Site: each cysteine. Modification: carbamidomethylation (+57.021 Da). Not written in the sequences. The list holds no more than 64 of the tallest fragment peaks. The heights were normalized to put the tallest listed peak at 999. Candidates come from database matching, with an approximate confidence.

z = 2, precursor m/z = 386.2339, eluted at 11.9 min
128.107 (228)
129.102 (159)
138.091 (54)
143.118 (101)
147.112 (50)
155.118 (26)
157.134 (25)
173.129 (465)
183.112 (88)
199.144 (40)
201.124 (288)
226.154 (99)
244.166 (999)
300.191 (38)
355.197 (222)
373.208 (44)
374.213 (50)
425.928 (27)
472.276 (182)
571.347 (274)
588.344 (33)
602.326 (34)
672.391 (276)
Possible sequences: {"VSIVEPK": "99%"}
Modified residues: none
Elemental formula: C35H62N8O11
Theoretical neutral mass: 770.4538 Da
Precursor mass error: -0.7 ppm
Share of listed intensity explained: 77%
Species: Homo sapiens
Peptide ends: one end was not made by the enzyme
Annotation:
129.102	y1-H2O
147.112	y1
173.129	internal-SI-CO
183.112	internal-SI-H2O
201.124	internal-SI
226.154	y2-H2O
244.166	y2
300.191	b3
355.197	y3-H2O
373.208	y3
472.276	y4
672.391	y6

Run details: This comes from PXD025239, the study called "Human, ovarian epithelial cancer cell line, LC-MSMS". Derived from Homo sapiens. Sample conditions: strain: HeyA8; material: cells; genotype: ECM1 shRNA + HA-ECM1a wild type overexpression; extract: anti-HA co-IP, membrane fraction. The digesting enzyme was trypsin. Recorded with HCD fragmentation (instrument: Q Exactive).